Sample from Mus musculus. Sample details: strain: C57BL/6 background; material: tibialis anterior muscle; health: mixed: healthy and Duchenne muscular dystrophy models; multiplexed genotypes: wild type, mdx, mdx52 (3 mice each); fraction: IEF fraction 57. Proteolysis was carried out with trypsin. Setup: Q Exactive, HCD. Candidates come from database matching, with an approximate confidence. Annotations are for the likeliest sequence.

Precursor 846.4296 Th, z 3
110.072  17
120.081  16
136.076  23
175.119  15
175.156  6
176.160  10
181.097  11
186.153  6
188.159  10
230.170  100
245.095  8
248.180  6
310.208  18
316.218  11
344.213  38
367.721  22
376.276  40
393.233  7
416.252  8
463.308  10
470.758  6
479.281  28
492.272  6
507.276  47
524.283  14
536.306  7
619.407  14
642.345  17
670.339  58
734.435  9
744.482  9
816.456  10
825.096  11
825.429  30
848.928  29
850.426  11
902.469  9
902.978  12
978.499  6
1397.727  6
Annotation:
120.081,imm(F)
136.076,imm(Y)
175.119,y1
230.170,whole tag
245.095,int. PM[Oxidation]
310.208,y3²⁺
316.218,a1
344.213,b1
367.721,y4²⁺
479.281,a2
507.276,b2
619.407,y3
642.345,a3
670.339,b3
734.435,y4
825.096,p-CH4SO³⁺
825.429,p-CH4SO³⁺ iso1
850.426,b5-CH4SO
978.499,y6
Best hit: [TMT6plex]-NYYPM[Oxidation]VQSAFIEDDK[TMT6plex]SR
Estimated confidence: fairly confident
Close rivals: none in contention
Modifications: a TMT 6/10/11-plex tag on the N-terminus, oxidation on M5 and a TMT 6/10/11-plex tag on K15
Chemical formula: C107[13C]8H175N25[15N]2O35S
Calculated monoisotopic mass: 2536.2674 Da
Matched intensity: 67%
From protein: Epididymis-specific alpha-mannosidase (Man2b2, O54782)
Taxon: Mus musculus
Precursor neutral mass: 2536.267 Da